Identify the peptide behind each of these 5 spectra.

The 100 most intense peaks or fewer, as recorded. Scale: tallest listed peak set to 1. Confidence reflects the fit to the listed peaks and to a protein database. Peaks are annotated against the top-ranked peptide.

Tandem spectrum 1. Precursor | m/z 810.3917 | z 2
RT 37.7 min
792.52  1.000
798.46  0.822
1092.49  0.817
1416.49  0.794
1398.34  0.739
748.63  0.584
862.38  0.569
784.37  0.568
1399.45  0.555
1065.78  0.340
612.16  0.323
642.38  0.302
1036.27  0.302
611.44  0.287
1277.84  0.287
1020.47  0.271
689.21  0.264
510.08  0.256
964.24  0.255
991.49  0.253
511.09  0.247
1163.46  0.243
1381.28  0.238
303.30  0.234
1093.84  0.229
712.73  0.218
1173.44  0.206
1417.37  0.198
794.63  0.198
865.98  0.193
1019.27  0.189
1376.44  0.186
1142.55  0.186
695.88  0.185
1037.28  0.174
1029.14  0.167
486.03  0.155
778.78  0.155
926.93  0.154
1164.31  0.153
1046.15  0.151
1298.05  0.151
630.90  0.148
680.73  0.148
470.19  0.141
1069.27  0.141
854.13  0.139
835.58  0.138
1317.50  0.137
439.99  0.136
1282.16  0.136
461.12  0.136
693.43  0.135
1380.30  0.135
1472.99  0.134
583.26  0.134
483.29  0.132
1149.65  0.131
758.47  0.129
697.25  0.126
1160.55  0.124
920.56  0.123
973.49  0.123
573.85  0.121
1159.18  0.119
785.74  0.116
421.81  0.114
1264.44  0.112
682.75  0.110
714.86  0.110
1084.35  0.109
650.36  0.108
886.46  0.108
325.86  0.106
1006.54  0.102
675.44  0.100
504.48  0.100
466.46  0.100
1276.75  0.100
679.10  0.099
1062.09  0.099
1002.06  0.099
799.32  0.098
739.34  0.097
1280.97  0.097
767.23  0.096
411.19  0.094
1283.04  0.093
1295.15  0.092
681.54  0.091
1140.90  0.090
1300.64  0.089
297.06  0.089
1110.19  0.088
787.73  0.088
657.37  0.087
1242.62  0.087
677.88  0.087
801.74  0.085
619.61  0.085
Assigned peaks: 303.30 y3; 461.12 y5; 510.08 b5-18; 612.16 b6-17; 748.63 y7; 758.47 b7; 862.38 y8; 991.49 y9; 1092.49 y10; 1142.55 b10-17; 1163.46 y11; 1164.31 y11+i; 1317.50 b12; 1416.49 b13; 1417.37 b13+i
Best candidate: ENVNATENC[+71.0371]ISAVGK
Match probability: 0.90

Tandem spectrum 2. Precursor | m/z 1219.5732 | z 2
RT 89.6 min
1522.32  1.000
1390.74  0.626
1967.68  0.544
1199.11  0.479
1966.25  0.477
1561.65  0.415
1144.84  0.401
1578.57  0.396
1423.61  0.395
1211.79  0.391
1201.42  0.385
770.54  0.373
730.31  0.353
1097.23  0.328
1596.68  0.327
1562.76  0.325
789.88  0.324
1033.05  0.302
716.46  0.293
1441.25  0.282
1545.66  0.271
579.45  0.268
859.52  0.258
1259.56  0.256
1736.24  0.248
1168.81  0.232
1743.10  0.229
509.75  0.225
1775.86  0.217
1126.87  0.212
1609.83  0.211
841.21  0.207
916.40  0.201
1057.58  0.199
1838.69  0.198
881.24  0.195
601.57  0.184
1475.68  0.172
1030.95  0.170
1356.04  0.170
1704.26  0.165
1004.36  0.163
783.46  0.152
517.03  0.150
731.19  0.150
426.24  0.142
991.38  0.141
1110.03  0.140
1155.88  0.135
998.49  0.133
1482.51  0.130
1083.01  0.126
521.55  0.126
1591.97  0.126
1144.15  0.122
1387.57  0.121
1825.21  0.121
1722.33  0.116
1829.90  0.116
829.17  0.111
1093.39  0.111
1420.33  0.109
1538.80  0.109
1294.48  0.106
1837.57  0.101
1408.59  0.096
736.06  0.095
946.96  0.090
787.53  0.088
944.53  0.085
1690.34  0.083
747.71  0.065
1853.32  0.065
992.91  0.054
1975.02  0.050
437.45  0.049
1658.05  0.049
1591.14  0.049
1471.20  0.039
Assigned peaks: 601.57 y5; 716.46 y6; 859.52 b8-18; 916.40 y8; 1144.84 y10; 1294.48 b11; 1387.57 y12; 1390.74 b12-17; 1561.65 y13; 1562.76 y13+i; 1609.83 b14; 1775.86 y15; 1829.90 y16-17
Best candidate: YESVIATLC[+71.0371]ENLDSLDEPEAR
Match probability: 0.90

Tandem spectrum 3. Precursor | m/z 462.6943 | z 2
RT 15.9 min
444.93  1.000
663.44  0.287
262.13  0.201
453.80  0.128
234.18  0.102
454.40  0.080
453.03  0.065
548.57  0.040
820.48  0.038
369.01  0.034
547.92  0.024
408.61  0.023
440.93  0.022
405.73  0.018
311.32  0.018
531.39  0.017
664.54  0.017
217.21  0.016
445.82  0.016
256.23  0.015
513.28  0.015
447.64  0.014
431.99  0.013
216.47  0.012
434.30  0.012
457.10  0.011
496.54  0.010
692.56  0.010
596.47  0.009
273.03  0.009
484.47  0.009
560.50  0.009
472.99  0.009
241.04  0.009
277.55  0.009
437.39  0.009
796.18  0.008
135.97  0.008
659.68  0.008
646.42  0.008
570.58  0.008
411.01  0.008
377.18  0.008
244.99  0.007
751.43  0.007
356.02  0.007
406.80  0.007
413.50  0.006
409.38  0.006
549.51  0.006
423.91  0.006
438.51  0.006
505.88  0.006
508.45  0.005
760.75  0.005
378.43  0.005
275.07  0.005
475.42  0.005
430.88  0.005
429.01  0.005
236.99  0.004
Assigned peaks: 234.18 a2; 262.13 b2 or y2; 453.80 precursor-18^2; 663.44 y6 or b6
Best candidate: NFDNGDSR
Match probability: 0.99

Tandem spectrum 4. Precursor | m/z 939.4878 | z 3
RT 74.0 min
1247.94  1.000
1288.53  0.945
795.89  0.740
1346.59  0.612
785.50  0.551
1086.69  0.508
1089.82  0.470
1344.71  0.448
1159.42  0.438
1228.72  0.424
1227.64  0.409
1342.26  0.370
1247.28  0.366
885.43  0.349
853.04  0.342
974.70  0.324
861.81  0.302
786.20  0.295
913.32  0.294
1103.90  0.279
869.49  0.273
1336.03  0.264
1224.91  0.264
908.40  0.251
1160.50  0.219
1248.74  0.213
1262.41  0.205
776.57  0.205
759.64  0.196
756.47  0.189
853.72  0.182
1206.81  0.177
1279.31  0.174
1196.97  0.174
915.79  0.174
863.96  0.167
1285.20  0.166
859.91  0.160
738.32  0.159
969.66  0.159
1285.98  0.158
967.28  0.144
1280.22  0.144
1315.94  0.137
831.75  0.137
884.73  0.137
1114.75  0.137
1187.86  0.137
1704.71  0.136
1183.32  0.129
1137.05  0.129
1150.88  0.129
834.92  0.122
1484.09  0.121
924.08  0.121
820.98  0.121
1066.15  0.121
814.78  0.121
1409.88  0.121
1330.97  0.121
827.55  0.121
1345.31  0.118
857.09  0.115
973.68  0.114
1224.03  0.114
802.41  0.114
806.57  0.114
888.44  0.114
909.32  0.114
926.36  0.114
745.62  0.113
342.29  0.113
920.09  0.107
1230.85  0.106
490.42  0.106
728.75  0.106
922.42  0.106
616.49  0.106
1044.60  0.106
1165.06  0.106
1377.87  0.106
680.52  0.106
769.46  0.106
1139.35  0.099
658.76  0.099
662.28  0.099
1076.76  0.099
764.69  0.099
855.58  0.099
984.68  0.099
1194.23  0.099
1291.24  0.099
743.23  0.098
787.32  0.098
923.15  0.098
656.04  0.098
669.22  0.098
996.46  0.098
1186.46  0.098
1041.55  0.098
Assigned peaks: 342.29 a3; 490.42 y4; 738.32 y13^2; 776.57 b13-18^2 or b20^3; 785.50 b6 or b13^2; 795.89 y14^2; 853.04 y15^2; 861.81 y7; 884.73 b7; 922.42 b16^2; 967.28 y17^2; 974.70 y8; 1089.82 y9; 1103.90 y19^2; 1224.03 y21^2; 1227.64 b10; 1228.72 b21^2; 1247.94 y11; 1248.74 y11+i; 1285.20 b22^2; 1288.53 y22^2; 1336.03 b23^2 or y23-18^2; 1344.71 y23^2; 1346.59 y12
Best candidate: KLQIQC[+71.0371]VVEDDKVGTDLLEEEITK
Match probability: 0.90

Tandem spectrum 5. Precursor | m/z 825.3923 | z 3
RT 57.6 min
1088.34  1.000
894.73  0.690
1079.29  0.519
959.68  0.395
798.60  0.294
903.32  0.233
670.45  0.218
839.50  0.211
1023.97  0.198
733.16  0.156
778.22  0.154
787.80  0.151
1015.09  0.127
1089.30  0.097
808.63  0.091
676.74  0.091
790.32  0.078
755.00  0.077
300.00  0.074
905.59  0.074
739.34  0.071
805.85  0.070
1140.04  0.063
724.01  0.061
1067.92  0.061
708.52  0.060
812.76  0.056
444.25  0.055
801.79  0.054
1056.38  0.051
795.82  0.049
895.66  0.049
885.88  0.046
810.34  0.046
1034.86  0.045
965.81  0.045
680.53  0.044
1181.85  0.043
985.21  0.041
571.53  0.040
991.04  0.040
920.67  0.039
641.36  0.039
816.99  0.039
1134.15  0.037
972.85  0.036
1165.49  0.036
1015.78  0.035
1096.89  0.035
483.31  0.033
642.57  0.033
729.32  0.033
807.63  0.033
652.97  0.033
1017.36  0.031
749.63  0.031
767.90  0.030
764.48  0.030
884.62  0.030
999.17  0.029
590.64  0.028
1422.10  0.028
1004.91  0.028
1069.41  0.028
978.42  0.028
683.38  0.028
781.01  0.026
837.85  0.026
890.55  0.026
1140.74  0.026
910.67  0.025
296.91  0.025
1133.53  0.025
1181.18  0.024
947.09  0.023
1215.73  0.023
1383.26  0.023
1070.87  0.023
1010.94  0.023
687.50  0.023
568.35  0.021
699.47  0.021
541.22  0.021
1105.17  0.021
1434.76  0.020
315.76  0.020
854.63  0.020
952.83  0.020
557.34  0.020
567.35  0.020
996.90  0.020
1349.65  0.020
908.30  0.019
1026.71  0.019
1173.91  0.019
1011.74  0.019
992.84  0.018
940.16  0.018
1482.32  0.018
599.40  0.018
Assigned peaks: 300.00 b2; 670.45 b5; 676.74 y11^2 or y17-18^3; 733.16 y12^2; 787.80 y19^3; 790.32 y13^2; 795.82 b13^2; 798.60 b6; 903.32 y15^2; 959.68 y16^2; 1088.34 y18^2; 1181.18 y19^2
Best candidate: IWEQIQPDLHTNDEC[+71.0371]VATYK
Match probability: 0.90

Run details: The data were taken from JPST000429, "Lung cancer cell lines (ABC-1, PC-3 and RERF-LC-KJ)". Sampled organism(s): Homo sapiens. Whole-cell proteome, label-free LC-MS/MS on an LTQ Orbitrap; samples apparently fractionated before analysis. enzyme=trypsin. Mass spectrometer: LTQ Orbitrap. Fragmentation method: CID. Fragment tolerance: 0.5 m/z.